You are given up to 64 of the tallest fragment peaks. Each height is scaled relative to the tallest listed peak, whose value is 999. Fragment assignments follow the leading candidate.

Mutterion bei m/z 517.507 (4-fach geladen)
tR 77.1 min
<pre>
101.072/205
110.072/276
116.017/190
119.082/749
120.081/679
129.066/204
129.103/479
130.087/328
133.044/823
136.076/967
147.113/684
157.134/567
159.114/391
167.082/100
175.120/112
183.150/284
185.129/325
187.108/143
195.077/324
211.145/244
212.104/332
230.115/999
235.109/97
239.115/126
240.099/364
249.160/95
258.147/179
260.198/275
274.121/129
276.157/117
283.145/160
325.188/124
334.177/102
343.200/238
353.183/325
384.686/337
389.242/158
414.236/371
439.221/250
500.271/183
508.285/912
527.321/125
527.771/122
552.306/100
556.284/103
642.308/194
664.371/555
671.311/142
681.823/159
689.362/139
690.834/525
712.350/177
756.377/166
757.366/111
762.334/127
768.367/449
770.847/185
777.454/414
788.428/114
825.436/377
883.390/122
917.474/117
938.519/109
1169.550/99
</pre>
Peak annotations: [(230.115, "b2"), (136.076, "Imm-Y"), (133.044, "Imm-C(cam)"), (147.113, "y1"), (690.834, "y11^2"), (129.103, "y1-18"), (414.236, "b4"), (212.104, "b2-18"), (130.087, "y1-17"), (110.072, "Imm-H"), (439.221, "y3"), (343.200, "b3"), (101.072, "Imm-Q"), (642.308, "y10^2"), (770.847, "y12^2"), (258.147, "y2-18"), (681.823, "y11-18^2"), (689.362, "y5"), (762.334, "y12-17^2"), (527.321, "b5"), (325.188, "b3-18"), (527.771, "y8^2"), (276.157, "y2"), (917.474, "y7"), (788.428, "y6"), (552.306, "y4")]
Plausible peptides:
- TQIAIC(+57.02)PNN(+0.98)HEVHIYEK (prob. 0.55)
- TQIAIC(+57.02)PN(+0.98)NHEVHIYEK (prob. 0.45)
The site of the modification is ambiguous.
From protein: Actin-related protein 2/3 complex subunit 1B (ARPC1B, O15143)

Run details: The sample is from Homo sapiens. Conditions of this sample: strain: HMEC; material: cell line. Proteins were subjected to digestion with trypsin. Fragmented by HCD.